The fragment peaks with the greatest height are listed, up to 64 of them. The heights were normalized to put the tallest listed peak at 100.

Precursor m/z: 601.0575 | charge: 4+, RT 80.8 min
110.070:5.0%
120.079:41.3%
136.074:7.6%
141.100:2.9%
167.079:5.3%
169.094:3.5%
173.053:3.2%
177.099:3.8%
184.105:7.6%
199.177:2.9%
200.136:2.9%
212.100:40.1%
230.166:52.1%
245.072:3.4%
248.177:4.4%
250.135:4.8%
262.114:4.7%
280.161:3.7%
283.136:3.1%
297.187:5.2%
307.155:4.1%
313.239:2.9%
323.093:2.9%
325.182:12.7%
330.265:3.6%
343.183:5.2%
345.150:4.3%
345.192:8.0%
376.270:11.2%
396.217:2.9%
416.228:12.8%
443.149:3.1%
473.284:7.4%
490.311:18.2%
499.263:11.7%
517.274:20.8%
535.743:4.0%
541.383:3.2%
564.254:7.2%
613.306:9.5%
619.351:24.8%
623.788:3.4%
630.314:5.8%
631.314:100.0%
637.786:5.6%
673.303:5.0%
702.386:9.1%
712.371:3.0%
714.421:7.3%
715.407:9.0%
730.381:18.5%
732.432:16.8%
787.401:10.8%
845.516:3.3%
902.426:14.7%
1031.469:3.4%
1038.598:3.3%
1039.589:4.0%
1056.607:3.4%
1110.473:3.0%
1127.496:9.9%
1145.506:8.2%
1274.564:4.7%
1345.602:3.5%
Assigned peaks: nothing assigned
Interpretation: unassigned
Measured neutral mass: 2400.201 Da

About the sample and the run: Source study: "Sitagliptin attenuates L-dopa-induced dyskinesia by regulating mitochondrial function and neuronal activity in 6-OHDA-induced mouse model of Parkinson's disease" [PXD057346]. The sample was sourced from Mus musculus. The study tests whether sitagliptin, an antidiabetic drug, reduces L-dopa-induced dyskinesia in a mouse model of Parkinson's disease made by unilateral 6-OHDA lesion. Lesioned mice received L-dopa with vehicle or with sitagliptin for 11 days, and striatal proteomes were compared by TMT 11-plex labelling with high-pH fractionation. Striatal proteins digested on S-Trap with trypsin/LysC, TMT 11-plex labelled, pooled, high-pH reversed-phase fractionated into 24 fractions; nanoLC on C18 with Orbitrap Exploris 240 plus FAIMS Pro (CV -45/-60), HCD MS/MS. For digestion, trypsin was used. The peptide ions were fragmented by HCD; the mass spectrometer was Orbitrap Exploris 240.